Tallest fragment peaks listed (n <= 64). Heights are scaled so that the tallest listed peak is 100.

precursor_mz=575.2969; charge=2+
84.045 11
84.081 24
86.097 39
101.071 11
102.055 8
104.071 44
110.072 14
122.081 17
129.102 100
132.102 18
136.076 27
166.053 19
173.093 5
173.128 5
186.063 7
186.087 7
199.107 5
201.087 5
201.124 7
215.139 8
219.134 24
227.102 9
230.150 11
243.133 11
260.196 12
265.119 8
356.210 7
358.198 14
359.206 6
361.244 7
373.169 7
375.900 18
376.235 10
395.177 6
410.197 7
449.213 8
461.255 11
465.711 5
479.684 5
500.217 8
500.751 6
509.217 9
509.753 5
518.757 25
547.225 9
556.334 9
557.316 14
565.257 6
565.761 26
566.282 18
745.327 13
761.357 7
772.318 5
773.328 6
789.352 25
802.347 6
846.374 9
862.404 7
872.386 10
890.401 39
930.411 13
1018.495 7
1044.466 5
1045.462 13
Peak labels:
mz,ion
132.10,y1 +I
260.20,y2 +K
361.24,y3 +T
449.21,b3 +YER
789.35,b6 +PNE
395.18,b6++
890.40,b7 +T
1018.50,b8 +K
509.75,b8++
872.39,b7-H2O
500.75,b8-H2O++
265.12,a2
761.36,a6
862.40,a7
84.05,imm(E-H2O)
84.08,imm(K-NH3)
86.10,imm(L/I)
102.06,imm(E)
136.08,imm(Y)
Peptide: YERPNETKI (prob. 99%)
Modified residues: none
Elemental formula: C50H80N14O17
Calculated mass: 1148.5826 Da
Mass error: -2.9 ppm
Explained intensity: 32%
Bonds covered: 4 of 8
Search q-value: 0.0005
Neutral mass: 1148.579 Da

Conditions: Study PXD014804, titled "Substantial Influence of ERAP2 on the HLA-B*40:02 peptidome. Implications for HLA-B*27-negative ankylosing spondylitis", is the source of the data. The sample under study is from Homo sapiens. These are peptides measured without any protease digest. Instrument and fragmentation method: Q Exactive, HCD.